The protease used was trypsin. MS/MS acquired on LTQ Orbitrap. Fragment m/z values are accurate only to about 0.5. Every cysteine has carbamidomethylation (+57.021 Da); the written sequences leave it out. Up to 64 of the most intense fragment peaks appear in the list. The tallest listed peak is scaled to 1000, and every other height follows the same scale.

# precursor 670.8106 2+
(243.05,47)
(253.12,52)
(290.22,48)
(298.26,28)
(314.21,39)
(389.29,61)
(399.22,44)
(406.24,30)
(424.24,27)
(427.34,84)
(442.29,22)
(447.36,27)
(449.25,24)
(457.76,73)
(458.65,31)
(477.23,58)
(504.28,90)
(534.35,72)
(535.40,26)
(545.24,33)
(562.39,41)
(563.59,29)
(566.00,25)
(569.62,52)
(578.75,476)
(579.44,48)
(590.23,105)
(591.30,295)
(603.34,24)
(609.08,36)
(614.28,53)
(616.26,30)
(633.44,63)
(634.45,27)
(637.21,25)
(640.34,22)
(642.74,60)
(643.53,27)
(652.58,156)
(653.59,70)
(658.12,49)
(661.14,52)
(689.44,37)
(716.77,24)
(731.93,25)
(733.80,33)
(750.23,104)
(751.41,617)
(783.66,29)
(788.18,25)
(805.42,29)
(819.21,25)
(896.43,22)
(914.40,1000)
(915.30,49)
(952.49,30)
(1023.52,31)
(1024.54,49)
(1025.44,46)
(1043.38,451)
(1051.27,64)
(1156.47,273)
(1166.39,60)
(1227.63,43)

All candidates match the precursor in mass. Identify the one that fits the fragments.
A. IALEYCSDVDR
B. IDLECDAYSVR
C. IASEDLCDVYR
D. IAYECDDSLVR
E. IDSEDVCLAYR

Option A. How many b and y ions match? 19 for A, 4 for B, 6 for C, 7 for D and 6 for E.

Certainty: 99%
Marked peaks:
ion	m/z
y2	290.22
b3	298.26
y3	389.29
a4	399.22
b4	427.34
y4	504.28
y9++	578.75
b5	590.23
y5	591.30
b6	750.23
y6	751.41
y7-H2O	896.43
y7	914.40
y7 13C	915.30
b8	952.49
a9	1023.52
y8	1043.38
y9	1156.47
b10	1166.39
y10	1227.63